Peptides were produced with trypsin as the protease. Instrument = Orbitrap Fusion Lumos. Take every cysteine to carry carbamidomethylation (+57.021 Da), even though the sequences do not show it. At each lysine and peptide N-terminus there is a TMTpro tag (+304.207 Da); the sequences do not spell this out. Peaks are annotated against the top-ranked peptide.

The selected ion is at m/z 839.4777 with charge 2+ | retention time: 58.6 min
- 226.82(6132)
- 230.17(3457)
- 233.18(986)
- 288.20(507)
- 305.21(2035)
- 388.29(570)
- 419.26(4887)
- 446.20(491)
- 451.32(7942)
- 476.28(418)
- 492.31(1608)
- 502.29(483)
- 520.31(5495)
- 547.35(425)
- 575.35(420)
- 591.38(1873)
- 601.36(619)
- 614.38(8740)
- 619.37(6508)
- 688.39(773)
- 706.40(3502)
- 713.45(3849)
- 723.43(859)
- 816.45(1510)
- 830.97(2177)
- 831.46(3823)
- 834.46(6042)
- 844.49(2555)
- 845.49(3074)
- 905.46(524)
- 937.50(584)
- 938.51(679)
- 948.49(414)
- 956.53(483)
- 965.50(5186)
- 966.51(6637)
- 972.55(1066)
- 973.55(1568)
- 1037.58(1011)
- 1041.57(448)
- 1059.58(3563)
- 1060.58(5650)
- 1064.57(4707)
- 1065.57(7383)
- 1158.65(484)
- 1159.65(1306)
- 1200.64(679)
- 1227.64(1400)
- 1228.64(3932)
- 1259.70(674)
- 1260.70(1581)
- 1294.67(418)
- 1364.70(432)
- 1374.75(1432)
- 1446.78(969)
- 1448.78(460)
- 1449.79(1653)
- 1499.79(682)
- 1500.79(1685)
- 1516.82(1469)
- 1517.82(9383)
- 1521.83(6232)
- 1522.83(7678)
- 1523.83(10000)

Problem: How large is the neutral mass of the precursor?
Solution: 1676.941 Da, i.e. (m/z − 1.00728) × 2.

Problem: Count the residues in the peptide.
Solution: 9 residues in total.

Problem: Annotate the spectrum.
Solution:
  451.32 y1
  614.38 y2
  713.45 y3
  844.49 y4
  972.55 y5
  1059.58 y6
  1158.65 y7
  1259.70 y8
  419.26 b1
  520.31 b2
  619.37 b3
  706.40 b4
  834.46 b5
  965.50 b6
  1064.57 b7
  1227.64 b8
  1041.57 y6-H2O
  502.29 b2-H2O
  601.36 b3-H2O
  688.39 b4-H2O
  816.45 b5-H2O
  492.31 a2
  591.38 a3
  830.97 precursor-NH3^2
  446.20 int VSQM
  305.21 intact tag

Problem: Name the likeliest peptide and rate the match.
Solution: NTVSQMVYK - 0.99

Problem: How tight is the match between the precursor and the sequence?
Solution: Taking 839.4781 as the calculated m/z, the error equals -0.5 ppm.

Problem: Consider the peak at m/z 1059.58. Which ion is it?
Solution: Assignment for m/z 1059.58: y6, i.e. the last 6 residues (SQMVYK), charge 1+.

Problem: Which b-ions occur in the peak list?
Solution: b1, b2, b3, b4, b5, b6, b7 and b8.

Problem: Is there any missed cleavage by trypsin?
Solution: None present.